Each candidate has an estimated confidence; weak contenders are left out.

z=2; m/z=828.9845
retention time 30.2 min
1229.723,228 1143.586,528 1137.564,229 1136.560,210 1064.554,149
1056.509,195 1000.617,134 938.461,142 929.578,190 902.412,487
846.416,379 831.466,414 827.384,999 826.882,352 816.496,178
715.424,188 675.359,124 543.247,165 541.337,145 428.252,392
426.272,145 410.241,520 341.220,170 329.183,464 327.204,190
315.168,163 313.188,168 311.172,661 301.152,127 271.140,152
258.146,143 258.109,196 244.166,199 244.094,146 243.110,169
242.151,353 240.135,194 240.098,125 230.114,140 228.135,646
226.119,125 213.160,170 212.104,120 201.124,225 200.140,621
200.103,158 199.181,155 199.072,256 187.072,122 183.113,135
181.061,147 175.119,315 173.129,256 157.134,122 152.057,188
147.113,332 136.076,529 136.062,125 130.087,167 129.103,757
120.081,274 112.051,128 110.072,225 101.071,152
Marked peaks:
147.113 → y1 +K
816.496 → y7
929.578 → y8 +I
1000.617 → y9 +A
1229.723 → y11 +TQ
715.424 → y13²⁺ +TV
228.135 → b2 +NI
329.183 → b3 +T
428.252 → b4 +V
129.103 → y1-H2O
130.087 → y1-NH3
311.172 → b3-H2O
410.241 → b4-H2O
200.140 → a2
301.152 → internal-TQA
313.188 → internal-QAI
315.168 → internal-ADK
101.071 → immonium Q
Peptide candidates:
1) NITVTQAIADKINKK (0.99)
Modifications: none; Calculated mass: 1655.9570 Da; Matched intensity: 36%; Cleavages seen: 7 of 14; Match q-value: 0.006; Order not shown by the fragments: N1-I2, T5-Q6, A9-K14

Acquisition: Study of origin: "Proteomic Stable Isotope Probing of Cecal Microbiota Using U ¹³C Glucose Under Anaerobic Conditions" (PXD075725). The sample: organism: mouse cecal microbiota; treatment: 100% U-13C glucose labelling; medium: deoxygenated M9 medium with 0.3 g/L sodium thioglycolate; setting: anaerobic incubation. The sample was digested using trypsin. Which instrument and fragmentation? Orbitrap Fusion Lumos and HCD.